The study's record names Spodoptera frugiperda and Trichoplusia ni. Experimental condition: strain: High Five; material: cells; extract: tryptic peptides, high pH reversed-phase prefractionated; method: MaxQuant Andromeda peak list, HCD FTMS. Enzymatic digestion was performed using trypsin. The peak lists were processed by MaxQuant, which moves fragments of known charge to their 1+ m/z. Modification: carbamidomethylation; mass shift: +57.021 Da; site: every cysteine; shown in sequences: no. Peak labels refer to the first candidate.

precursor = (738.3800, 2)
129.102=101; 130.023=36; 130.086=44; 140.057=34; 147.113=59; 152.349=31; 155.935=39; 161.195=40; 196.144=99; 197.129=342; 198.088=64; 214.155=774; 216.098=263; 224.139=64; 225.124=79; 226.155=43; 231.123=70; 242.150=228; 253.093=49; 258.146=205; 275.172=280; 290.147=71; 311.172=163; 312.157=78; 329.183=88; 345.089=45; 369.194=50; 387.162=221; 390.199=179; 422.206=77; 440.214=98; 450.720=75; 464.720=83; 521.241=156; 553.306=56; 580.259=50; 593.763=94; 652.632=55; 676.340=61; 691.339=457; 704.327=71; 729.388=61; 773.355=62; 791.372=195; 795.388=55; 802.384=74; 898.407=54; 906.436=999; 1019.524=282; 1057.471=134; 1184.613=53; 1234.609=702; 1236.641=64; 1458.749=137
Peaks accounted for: 147.113 [y(1) +K] | 275.172 [y(2) +Q] | 390.199 [y(3) +D] | 521.241 [y(4) +M] | 691.339 [y(6) +GL] | 906.436 [y(8) +SQ] | 1019.524 [y(9) +I] | 1234.609 [y(11) +SQ] | 242.150 [b(2) +QI] | 329.183 [b(3) +S] | 129.102 [y(1)-H2O] | 130.086 [y(1)-NH3] | 258.146 [y(2)-NH3] | 802.384 [y(7)-NH3] | 224.139 [b(2)-H2O] | 225.124 [b(2)-NH3] | 311.172 [b(3)-H2O] | 312.157 [b(3)-NH3] | 440.214 [b(4)-NH3] | 214.155 [a(2)] | 198.088 [int SQ-H2O] | 216.098 [int SQ]
Leading candidate: QISQISQGLMDQK
Confidence: confident
Other candidates: none found
Mods: none
Error: +0.3 ppm
Intensity explained: 68%
Bonds covered: 9 of 12
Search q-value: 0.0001
Protein: CCR4-NOT transcription complex subunit 4 (LOC113498099, A0A7E5VZN5)
Residues: 541-553
Protein's organism: Trichoplusia ni
Precursor neutral mass: 1474.745 Da